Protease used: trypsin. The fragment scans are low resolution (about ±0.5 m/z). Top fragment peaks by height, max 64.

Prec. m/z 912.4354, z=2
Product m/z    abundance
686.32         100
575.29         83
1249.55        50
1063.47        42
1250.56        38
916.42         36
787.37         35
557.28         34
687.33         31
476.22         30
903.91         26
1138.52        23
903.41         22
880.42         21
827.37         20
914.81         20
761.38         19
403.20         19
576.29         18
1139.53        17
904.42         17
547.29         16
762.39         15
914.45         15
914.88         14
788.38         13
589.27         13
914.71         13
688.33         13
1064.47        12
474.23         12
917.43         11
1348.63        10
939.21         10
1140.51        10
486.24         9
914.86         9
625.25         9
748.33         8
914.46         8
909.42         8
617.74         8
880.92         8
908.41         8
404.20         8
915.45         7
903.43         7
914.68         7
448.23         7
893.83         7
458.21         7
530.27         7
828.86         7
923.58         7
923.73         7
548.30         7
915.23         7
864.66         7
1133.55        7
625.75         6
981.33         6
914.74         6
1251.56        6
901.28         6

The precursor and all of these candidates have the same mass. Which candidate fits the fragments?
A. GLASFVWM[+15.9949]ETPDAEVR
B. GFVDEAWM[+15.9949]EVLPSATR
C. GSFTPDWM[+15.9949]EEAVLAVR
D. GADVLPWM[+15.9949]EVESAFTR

Select A (GLASFVWM[+15.9949]ETPDAEVR). How many b and y ions match? 17 for A, 1 for B, 2 for C and 0 for D.

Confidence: very high, 99%
Assignments: 403.20 y3, 448.23 a5, 458.21 b5-18, 474.23 y4, 476.22 b5, 547.29 a6, 557.28 b6-18, 575.29 b6, 576.29 b6 isotope, 589.27 y5, 625.25 y10(2+), 686.32 y6, 687.33 y6 isotope, 748.33 y12(2+), 761.38 b7, 787.37 y7, 788.38 y7 isotope, 827.37 y14(2+), 880.42 a8, 903.41 precursor-18(2+), 908.41 b8, 916.42 y8, 917.43 y8 isotope, 1063.47 y9, 1064.47 y9 isotope, 1138.52 b10, 1139.53 b10 isotope, 1249.55 y10, 1250.56 y10 isotope, 1348.63 y11